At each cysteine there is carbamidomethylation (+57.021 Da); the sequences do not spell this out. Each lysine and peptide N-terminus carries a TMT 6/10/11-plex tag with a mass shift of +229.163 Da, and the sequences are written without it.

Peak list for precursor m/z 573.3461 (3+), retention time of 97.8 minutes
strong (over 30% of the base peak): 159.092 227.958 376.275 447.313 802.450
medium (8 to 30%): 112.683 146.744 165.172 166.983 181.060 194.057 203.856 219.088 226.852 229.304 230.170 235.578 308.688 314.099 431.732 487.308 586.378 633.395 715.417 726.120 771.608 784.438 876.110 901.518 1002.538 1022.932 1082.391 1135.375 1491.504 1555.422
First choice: SGIVESVLAWAK, 99%
Calculated mass: 1717.0180 Da; Mass error: -0.9 ppm; Bond coverage: 8 of 11; Protein match: DNA topoisomerase 2 (Top2, P15348); Protein's organism: Drosophila melanogaster; Measured neutral mass: 1717.016 Da
Ions assigned:
802.450 → b6
376.275 → y1
159.092 → immonium W
447.313 → y2
487.308 → b3
784.438 → b6-H2O
901.518 → b7
715.417 → b5
308.688 → y3-NH3++
586.378 → b4
633.395 → y3
230.170 → tag ion

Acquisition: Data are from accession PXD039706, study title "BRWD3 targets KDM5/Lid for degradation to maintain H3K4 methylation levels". The sample was obtained from Drosophila melanogaster. Conditions of this sample: material: embryos; time: 18-24 h after egg laying; extract: anti-HA immunoprecipitation; mixed conditions: BRWD3-HA IP and Oregon-R control IP, 3 replicates each. Digestion enzyme: trypsin. Setup: Orbitrap Fusion, HCD.